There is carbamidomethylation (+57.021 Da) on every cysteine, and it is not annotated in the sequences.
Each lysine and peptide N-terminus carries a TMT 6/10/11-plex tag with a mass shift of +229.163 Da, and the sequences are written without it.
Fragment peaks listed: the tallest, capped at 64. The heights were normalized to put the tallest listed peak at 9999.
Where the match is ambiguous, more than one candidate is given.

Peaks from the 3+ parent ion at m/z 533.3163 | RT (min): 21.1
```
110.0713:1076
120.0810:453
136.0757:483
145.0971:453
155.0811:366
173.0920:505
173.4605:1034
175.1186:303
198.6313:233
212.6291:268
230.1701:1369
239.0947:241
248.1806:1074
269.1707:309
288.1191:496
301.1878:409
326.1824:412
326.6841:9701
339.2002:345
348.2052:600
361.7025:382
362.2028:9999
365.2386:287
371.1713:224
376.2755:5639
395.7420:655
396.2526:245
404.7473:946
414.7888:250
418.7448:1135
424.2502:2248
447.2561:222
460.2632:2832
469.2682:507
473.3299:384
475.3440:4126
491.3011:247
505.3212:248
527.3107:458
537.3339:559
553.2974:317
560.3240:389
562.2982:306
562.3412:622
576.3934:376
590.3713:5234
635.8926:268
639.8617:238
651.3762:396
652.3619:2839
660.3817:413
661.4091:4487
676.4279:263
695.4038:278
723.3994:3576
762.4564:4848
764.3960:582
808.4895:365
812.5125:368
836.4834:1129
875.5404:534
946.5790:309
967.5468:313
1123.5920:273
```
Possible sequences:
#1 GHLDALTADVK - 0.99
Mods: only the fixed ones | Elemental formula: C65[13C]8H122N16[15N]2O21 | Intensity explained: 83% | Cleavages seen: 9 of 10 | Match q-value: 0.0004 | Source protein: Nuclear pore complex protein Nup107 (NUP107, P57740) | Location: 804-814 | Neutral mass: 1596.927 Da | Order not shown by the fragments: G1-H2
Identified fragments:
m/z 110.0713: Imm-H
m/z 145.0971: internal-TA-CO
m/z 155.0811: internal-TA-H2O
m/z 173.0920: internal-TA
m/z 212.6291: b2++
m/z 230.1701: cleaved tag
m/z 269.1707: b3++
m/z 288.1191: internal-TAD
m/z 326.6841: b4++
m/z 362.2028: b5++
m/z 376.2755: y1
m/z 396.2526: a2
m/z 418.7448: b6++
m/z 424.2502: b2
m/z 460.2632: b7-H2O++
m/z 469.2682: b7++
m/z 475.3440: y2
m/z 527.3107: parent-H2O+++
m/z 537.3339: b3
m/z 553.2974: b9-H2O++
m/z 562.2982: b9++
m/z 590.3713: y3
m/z 652.3619: b4
m/z 661.4091: y4
m/z 695.4038: a5
m/z 723.3994: b5
m/z 762.4564: y5
m/z 808.4895: a6
m/z 836.4834: b6
m/z 875.5404: y6
m/z 946.5790: y7
m/z 1123.5920: b9

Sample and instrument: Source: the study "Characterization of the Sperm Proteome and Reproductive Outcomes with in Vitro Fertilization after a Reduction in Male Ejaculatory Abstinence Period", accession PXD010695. Species: Homo sapiens. The sample: material: sperm from semen; clinical group: normal. Digestion was done with trypsin. Instrument and fragmentation method: Orbitrap Fusion, HCD.